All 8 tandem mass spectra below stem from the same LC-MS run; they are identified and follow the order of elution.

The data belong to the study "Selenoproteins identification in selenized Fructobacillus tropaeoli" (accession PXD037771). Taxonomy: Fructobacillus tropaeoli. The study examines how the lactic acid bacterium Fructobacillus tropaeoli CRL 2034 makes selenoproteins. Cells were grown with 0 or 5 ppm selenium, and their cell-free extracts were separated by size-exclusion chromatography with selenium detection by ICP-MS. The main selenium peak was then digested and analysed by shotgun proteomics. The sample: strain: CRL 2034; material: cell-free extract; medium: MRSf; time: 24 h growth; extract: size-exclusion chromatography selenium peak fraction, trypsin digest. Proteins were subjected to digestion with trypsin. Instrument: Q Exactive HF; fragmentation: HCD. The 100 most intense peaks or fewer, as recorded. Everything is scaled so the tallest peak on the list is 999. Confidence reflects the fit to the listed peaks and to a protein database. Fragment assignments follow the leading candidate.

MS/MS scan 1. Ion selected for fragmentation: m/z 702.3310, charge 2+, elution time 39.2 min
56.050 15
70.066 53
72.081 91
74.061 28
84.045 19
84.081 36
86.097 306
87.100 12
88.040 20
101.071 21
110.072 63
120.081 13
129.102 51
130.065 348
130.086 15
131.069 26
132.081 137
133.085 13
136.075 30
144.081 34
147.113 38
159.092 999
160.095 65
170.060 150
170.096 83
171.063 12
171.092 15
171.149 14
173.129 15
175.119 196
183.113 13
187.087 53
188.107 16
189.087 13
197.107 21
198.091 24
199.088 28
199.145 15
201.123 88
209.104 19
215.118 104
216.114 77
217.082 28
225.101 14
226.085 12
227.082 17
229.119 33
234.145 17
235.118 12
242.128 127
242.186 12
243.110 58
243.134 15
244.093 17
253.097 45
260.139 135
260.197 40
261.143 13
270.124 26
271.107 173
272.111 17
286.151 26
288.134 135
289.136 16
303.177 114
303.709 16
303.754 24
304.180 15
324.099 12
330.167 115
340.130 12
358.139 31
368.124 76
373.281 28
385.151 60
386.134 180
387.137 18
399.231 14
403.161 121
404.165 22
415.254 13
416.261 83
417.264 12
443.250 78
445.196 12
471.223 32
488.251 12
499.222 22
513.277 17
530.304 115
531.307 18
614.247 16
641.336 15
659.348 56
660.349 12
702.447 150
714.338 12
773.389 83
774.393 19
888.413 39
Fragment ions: y1 +R = 175.119 | y2 +Q = 303.177 | y3 +L = 416.261 | y4 +N = 530.304 | y5 +E = 659.348 | y6 +N = 773.389 | y7 +D = 888.413 | b2 +WT = 288.134 | b3 +D = 403.161 | y2-NH3 = 286.151 | y3-NH3 = 399.231 | y4-NH3 = 513.277 | y5-H2O = 641.336 | b2-H2O = 270.124 | b3-H2O = 385.151 | a2 = 260.139 | int(TD-CO) = 189.087 | int(DL-CO) = 201.123 | int(TD) = 217.082 | int(DL) = 229.119 | int(NE) = 244.093 | int(TDL) = 330.167 | int(NEN) = 358.139 | int(TDLD) = 445.196 | int(NENL) = 471.223 | T immonium = 74.061 | E-H2O immonium = 84.045 | L/I immonium = 86.097 | D immonium = 88.040 | Q immonium = 101.071 | W immonium = 159.092 | L/I immonium M+1 = 87.100 | W immonium M+1 = 160.095 | a2 M+1 = 261.143 | b2 M+1 = 289.136 | y2 M+1 = 304.180 | b3 M+1 = 404.165 | y3 M+1 = 417.264 | y4 M+1 = 531.307 | y5 M+1 = 660.349 | y6 M+1 = 774.393
Top candidate: WTDLDNENLQR [near certain, 99%]
Share of listed intensity explained: 53%

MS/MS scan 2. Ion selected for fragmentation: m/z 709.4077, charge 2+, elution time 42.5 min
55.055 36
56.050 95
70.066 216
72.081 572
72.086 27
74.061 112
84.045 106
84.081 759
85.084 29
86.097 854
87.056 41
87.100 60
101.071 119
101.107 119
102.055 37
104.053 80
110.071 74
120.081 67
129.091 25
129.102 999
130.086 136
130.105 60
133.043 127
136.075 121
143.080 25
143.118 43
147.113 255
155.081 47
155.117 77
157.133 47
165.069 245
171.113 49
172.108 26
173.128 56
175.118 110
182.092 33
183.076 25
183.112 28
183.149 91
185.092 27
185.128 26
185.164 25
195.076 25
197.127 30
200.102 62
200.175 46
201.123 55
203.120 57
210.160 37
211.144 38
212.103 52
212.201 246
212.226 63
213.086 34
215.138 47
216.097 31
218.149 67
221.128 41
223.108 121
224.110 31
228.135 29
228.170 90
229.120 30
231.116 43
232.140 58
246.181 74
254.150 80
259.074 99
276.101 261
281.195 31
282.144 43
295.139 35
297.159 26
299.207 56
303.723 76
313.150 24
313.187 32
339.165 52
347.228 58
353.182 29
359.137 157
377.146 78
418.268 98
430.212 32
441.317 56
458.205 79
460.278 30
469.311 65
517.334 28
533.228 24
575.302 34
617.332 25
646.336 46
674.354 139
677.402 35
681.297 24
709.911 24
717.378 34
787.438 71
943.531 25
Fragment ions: y1 +K = 147.113 | y2 +V = 246.181 | y3 +T = 347.228 | y4 +A = 418.268 | y5 +V = 517.334 | b2 +KV = 228.170 | b3 +A = 299.207 | b5 +GI = 469.311 | y1-H2O = 129.102 | y1-NH3 = 130.086 | b2-H2O = 210.160 | b2-NH3 = 211.144 | b3-H2O = 281.195 | a1 = 101.107 | a2 = 200.175 | a5 = 441.317 | int(VAG) = 228.135 | V immonium = 72.081 | T immonium = 74.061 | K-NH3 immonium = 84.081 | L/I immonium = 86.097 | M immonium = 104.053 | K-NH3 immonium M+1 = 85.084 | L/I immonium M+1 = 87.100 | y1-H2O M+1 = 130.105
Top candidate: KVAGIGDM[Oxidation]IVATVK [near certain, 99%]
Share of listed intensity explained: 50%; From protein: Large ribosomal subunit protein uL14 (rplN, A0A3F3H444); Species: Fructobacillus tropaeoli
Likely co-fragmented peptide: M[Oxidation]QTVGVIGTGNIGR/2 at m/z 709.88, with y1 = 175.118 | y2 = 232.140 | b2 = 276.101 | b3 = 377.146 | y6 = 617.332 | y7 = 674.354 | y8 = 787.438 | y10 = 943.531

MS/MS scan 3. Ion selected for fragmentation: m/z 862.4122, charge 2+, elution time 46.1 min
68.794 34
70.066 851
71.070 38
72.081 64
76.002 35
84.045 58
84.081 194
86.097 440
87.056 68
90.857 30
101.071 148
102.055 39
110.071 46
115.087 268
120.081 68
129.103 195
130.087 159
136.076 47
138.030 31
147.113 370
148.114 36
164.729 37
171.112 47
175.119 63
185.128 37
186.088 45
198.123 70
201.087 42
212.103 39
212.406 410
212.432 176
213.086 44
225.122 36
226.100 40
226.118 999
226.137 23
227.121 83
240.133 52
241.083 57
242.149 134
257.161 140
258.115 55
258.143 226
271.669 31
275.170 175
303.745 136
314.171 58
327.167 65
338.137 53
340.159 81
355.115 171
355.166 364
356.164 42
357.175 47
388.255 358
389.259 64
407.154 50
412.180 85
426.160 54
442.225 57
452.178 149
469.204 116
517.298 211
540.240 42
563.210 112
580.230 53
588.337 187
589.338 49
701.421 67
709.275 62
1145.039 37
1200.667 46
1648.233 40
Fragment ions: y1 +K = 147.113 | y2 +Q = 275.170 | y3 +L = 388.255 | y4 +E = 517.298 | y5 +A = 588.337 | y6 +L = 701.421 | b2 +[Gln->pyro-Glu]-QE = 241.083 | b4 +NP = 452.178 | b5 +Q = 580.230 | b6 +E = 709.275 | y1-H2O = 129.103 | y1-NH3 = 130.087 | y2-H2O = 257.161 | y2-NH3 = 258.143 | b5-NH3 = 563.210 | a1 = 84.045 | a2 = 213.086 | int(LA) = 185.128 | int(GQ) = 186.088 | int(PQ-CO) = 198.123 | int(AE) = 201.087 | int(NP) = 212.103 | int(PQ) = 226.118 | int(LQ) = 242.149 | int(ELA) = 314.171 | int(NPQ) = 340.159 | int(PQEG) = 412.180 | int(ENPQ) = 469.204 | int(PQEGQ) = 540.240 | P immonium = 70.066 | K-NH3 immonium = 84.081 | L/I immonium = 86.097 | N immonium = 87.056 | Q immonium = 101.071 | E immonium = 102.055 | P immonium M+1 = 71.070 | y1 M+1 = 148.114 | int(PQ) M+1 = 227.121 | y3 M+1 = 389.259 | y5 M+1 = 589.338
Top candidate: [Gln->pyro-Glu]-QENPQEGQELAELQK [very likely, 95%] / [Gln->pyro-Glu]-QEPNQEGQELAELQK [long shot, 5%]
Share of listed intensity explained: 70%; From protein: Proline--tRNA ligase (proS, A0ABM9MRV8); Species: Fructobacillus tropaeoli

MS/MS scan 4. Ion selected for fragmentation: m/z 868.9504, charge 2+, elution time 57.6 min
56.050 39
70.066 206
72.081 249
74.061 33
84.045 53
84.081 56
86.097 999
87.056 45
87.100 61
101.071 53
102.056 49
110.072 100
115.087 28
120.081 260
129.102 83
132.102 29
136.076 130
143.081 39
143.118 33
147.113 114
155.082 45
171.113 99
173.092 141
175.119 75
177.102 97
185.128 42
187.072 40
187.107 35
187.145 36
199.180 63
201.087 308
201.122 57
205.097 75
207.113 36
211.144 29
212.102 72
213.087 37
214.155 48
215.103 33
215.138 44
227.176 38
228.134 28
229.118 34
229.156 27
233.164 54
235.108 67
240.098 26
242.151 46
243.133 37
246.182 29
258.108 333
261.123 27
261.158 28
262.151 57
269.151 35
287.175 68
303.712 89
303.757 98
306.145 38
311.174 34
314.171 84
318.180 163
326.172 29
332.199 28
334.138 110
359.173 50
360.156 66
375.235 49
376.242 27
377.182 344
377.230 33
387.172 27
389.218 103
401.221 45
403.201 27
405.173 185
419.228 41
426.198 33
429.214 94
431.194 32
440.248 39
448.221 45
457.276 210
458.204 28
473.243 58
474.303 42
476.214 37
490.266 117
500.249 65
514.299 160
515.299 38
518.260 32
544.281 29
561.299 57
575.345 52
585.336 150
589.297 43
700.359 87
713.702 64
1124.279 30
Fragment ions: y1 +K = 147.113 | y2 +V = 246.182 | y4 +PN = 457.276 | y5 +G = 514.299 | y6 +A = 585.336 | y7 +D = 700.359 | b2 +AE = 201.087 | b3 +G = 258.108 | b4 +F = 405.173 | b5 +L = 518.260 | b6 +A = 589.297 | y1-H2O = 129.102 | y2-NH3 = 229.156 | y4-NH3 = 440.248 | b3-H2O = 240.098 | b4-H2O = 387.172 | b5-H2O = 500.249 | a2 = 173.092 | a4 = 377.182 | a5 = 490.266 | a6 = 561.299 | int(GP) = 155.082 | int(GF-CO) = 177.102 | int(LA) = 185.128 | int(EG) = 187.072 | int(TI-CO) = 187.145 | int(ID-CO) = 201.122 | int(GF) = 205.097 | int(AY-CO) = 207.113 | int(PN) = 212.102 | int(TI) = 215.138 | int(ID) = 229.118 | int(FL-CO) = 233.164 | int(AY) = 235.108 | int(FL) = 261.158 | int(AYA) = 306.145 | int(GFL) = 318.180 | int(FLA) = 332.199 | int(EGF) = 334.138 | int(GFLA) = 389.218 | int(LAYA) = 419.228 | P immonium = 70.066 | V immonium = 72.081 | T immonium = 74.061 | E-H2O immonium = 84.045 | K-NH3 immonium = 84.081 | L/I immonium = 86.097 | N immonium = 87.056 | E immonium = 102.056 | F immonium = 120.081 | Y immonium = 136.076 | L/I immonium M+1 = 87.100 | y5 M+1 = 515.299
Top candidate: AEGFLAYATIDAGPNVK [near certain, 99%]
Share of listed intensity explained: 73%

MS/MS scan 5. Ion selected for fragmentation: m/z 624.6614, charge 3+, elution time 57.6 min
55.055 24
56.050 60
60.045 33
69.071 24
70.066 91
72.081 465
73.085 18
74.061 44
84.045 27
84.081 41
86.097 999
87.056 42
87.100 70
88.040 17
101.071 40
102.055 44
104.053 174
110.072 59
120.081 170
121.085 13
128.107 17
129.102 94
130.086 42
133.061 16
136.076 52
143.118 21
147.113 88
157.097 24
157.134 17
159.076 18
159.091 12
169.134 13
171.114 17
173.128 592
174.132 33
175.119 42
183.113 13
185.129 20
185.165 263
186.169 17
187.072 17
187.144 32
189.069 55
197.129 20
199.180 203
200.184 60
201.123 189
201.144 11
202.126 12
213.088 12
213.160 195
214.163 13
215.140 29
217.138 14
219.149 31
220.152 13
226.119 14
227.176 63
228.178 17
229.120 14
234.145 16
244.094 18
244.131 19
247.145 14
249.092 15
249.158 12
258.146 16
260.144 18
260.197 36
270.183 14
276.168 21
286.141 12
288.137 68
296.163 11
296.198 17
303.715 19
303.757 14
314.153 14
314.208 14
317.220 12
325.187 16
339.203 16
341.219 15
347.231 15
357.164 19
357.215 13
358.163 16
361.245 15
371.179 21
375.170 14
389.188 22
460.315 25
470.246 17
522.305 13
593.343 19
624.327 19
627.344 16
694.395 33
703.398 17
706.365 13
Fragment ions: y1 +K = 147.113 | y1^2+ = 74.061 | y2 +I = 260.197 | y3 +T = 361.245 | y4 +V = 460.315 | y7 +GAD = 703.398 | y13^2+ = 627.344 | b2 +SI = 201.123 | b4 +MG = 389.188 | y1-H2O = 129.102 | y1-NH3 = 130.086 | b2-H2O = 183.113 | b3-H2O = 314.153 | b4-H2O = 371.179 | b5-H2O = 470.246 | a1 = 60.045 | a2 = 173.128 | int(LG-CO) = 143.118 | int(GV) = 157.097 | int(AD-CO) = 159.076 | int(LG) = 171.114 | int(AD) = 187.072 | int(TI-CO) = 187.144 | int(MG) = 189.069 | int(TI-H2O) = 197.129 | int(TI) = 215.140 | int(GAD) = 244.094 | int(SLG) = 258.146 | int(LGV) = 270.183 | int(ADV) = 286.141 | int(MGV) = 288.137 | int(VTI-H2O) = 296.198 | int(VTI) = 314.208 | int(SLGV) = 357.215 | int(GVMS) = 375.170 | V immonium = 72.081 | K-NH3 immonium = 84.081 | L/I immonium = 86.097 | D immonium = 88.040 | M immonium = 104.053 | H immonium = 110.072 | V immonium M+1 = 73.085 | L/I immonium M+1 = 87.100 | a2 M+1 = 174.132 | b2 M+1 = 202.126
Top candidate: SIMGVMSLGVGHGADVTIK [near certain, 99%]
Share of listed intensity explained: 64%; From protein: Phosphocarrier protein HPr (FTRO_0040660, A0A3F3H1B3); Species: Fructobacillus tropaeoli

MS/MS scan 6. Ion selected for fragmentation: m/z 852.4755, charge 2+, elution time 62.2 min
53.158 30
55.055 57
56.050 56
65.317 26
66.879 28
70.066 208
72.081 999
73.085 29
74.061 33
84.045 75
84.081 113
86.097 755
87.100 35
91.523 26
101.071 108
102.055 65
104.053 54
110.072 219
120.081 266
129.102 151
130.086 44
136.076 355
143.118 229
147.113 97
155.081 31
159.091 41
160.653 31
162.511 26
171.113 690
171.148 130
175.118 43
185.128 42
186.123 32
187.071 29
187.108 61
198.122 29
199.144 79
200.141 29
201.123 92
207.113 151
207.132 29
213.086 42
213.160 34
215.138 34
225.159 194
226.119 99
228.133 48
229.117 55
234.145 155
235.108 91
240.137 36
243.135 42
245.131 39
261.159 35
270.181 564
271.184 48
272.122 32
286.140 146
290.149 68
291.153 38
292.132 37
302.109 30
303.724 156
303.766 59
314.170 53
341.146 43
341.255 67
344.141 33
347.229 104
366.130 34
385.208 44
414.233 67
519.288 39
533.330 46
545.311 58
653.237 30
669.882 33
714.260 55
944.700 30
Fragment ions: y1 +K = 147.113 | y2 +S = 234.145 | y3 +L = 347.229 | y5 +SV = 533.330 | b2 +VA = 171.113 | b3 +V = 270.181 | y1-H2O = 129.102 | y1-NH3 = 130.086 | a2 = 143.118 | int(VV-CO) = 171.148 | int(SV) = 187.108 | int(VV) = 199.144 | int(VT) = 201.123 | int(VL) = 213.160 | int(LT) = 215.138 | int(EL) = 243.135 | int(VDG) = 272.122 | int(VVD) = 314.170 | int(AVVD) = 385.208 | V immonium = 72.081 | T immonium = 74.061 | E-H2O immonium = 84.045 | K-NH3 immonium = 84.081 | L/I immonium = 86.097 | E immonium = 102.055 | V immonium M+1 = 73.085 | L/I immonium M+1 = 87.100 | b3 M+1 = 271.184
Top candidate: VAVVDGSVTELTSVLSK [very likely, 90%]
Share of listed intensity explained: 57%; From protein: Glyceraldehyde-3-phosphate dehydrogenase (gapA1, A0A3F3H9C5); Species: Fructobacillus tropaeoli

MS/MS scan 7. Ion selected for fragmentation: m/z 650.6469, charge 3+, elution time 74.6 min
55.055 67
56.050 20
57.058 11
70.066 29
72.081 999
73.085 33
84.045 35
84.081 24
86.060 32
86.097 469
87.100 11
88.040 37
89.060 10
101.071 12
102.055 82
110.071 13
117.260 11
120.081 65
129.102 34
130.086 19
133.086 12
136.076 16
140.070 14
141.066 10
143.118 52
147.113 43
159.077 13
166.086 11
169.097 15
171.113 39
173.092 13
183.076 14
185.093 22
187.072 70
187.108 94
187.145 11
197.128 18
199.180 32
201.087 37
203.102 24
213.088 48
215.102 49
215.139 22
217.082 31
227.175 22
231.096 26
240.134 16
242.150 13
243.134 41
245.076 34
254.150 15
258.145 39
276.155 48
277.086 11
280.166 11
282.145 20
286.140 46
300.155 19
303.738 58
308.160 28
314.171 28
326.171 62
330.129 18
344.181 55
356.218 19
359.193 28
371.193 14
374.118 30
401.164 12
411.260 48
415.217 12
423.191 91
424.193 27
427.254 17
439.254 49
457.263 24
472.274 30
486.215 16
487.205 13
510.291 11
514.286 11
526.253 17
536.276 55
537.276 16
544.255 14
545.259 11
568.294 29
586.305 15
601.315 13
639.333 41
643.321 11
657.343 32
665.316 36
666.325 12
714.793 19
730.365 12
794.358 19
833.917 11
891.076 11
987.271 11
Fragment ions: y1 +K = 147.113 | y2 +E = 276.155 | y3 +M[Oxidation] = 423.191 | y4 +L = 536.276 | y5 +E = 665.316 | y6 +E = 794.358 | b2 +ET = 231.096 | b3 +L = 344.181 | b4 +I = 457.263 | b5 +E = 586.305 | b6 +A = 657.343 | y1-H2O = 129.102 | y1-NH3 = 130.086 | y2-H2O = 258.145 | y3-CH4SO = 359.193 | y4-CH4SO = 472.274 | y5-CH4SO = 601.315 | y6-CH4SO = 730.365 | b2-H2O = 213.088 | b3-H2O = 326.171 | b4-H2O = 439.254 | b5-H2O = 568.294 | b6-H2O = 639.333 | a1 = 102.055 | a2 = 203.102 | int(AV-CO) = 143.118 | int(AD-CO) = 159.077 | int(AV) = 171.113 | int(EA-CO) = 173.092 | int(EA-H2O) = 183.076 | int(AD) = 187.072 | int(DV-CO) = 187.108 | int(TL-CO) = 187.145 | int(TL-H2O) = 197.128 | int(LI-CO) = 199.180 | int(EA) = 201.087 | int(DV) = 215.102 | int(TL) = 215.139 | int(DE-CO) = 217.082 | int(LI) = 227.175 | int(AVA) = 242.150 | int(IE) = 243.134 | int(DE) = 245.076 | int(M[Oxidation]E) = 277.086 | int(EAV-H2O) = 282.145 | int(VAD) = 286.140 | int(EAV) = 300.155 | int(IEA) = 314.171 | int(DVD) = 330.129 | int(LIE) = 356.218 | int(EAVA) = 371.193 | int(DEE) = 374.118 | int(ADVD) = 401.164 | int(LIEA) = 427.254 | int(DEEL) = 487.205 | V immonium = 72.081 | E-H2O immonium = 84.045 | K-NH3 immonium = 84.081 | L/I immonium = 86.097 | D immonium = 88.040 | V immonium M+1 = 73.085 | L/I immonium M+1 = 87.100 | y3 M+1 = 424.193 | y4 M+1 = 537.276 | y5 M+1 = 666.325
Top candidate: ETLIEAVADVDEELM[Oxidation]EK [near certain, 99%]
Share of listed intensity explained: 83%; From protein: Elongation factor G (fusA, A0A3F3HA15); Species: Fructobacillus tropaeoli

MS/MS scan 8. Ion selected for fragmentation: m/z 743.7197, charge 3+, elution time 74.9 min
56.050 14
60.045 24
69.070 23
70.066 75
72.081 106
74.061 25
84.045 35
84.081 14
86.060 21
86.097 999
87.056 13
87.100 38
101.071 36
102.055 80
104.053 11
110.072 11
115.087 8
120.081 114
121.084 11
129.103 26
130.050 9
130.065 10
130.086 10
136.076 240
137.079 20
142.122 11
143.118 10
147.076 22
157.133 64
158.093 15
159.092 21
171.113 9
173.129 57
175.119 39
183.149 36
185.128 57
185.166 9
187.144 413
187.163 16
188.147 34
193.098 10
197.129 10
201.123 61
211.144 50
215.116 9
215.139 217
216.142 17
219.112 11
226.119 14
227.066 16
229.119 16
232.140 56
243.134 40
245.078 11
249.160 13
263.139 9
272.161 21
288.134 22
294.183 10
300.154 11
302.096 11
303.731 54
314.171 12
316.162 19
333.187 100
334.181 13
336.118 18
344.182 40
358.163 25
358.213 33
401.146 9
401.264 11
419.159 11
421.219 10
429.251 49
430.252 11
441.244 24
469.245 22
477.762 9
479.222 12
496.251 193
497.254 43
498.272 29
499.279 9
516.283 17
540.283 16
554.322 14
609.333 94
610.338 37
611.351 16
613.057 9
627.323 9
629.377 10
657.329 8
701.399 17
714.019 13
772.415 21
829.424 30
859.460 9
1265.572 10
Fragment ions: y1 +R = 175.119 | y2 +G = 232.140 | y3 +T = 333.187 | y4 +Y = 496.251 | y5 +L = 609.333 | y7 +GY = 829.424 | b2 +TI = 215.139 | b3 +E = 344.182 | b5 +PL = 554.322 | b7 +FA = 772.415 | b8 +S = 859.460 | y1-NH3 = 158.093 | y2-NH3 = 215.116 | y3-NH3 = 316.162 | y4-NH3 = 479.222 | b2-H2O = 197.129 | a1 = 74.061 | a2 = 187.144 | int(IA-CO) = 157.133 | int(SI-CO) = 173.129 | int(PL-CO) = 183.149 | int(IA) = 185.128 | int(SI) = 201.123 | int(PL) = 211.144 | int(FA) = 219.112 | int(ED-H2O) = 227.066 | int(IE) = 243.134 | int(ED) = 245.078 | int(ASI) = 272.161 | int(EDG) = 302.096 | int(ALE) = 314.171 | int(DGY) = 336.118 | int(LED) = 358.163 | int(PLF) = 358.213 | int(PLFA) = 429.251 | int(PLFAS) = 516.283 | S immonium = 60.045 | P immonium = 70.066 | E-H2O immonium = 84.045 | L/I immonium = 86.097 | E immonium = 102.055 | F immonium = 120.081 | Y immonium = 136.076 | L/I immonium M+1 = 87.100 | F immonium M+1 = 121.084 | Y immonium M+1 = 137.079 | a2 M+1 = 188.147 | b2 M+1 = 216.142 | int(PLFA) M+1 = 430.252 | y4 M+1 = 497.254 | y5 M+1 = 610.338
Top candidate: TIEPLFASIALEDGYLYTGR [near certain, 99%]
Share of listed intensity explained: 82%; From protein: 6-phosphogluconate dehydrogenase (FTRO_0030920, A0A3F3H2I4); Species: Fructobacillus tropaeoli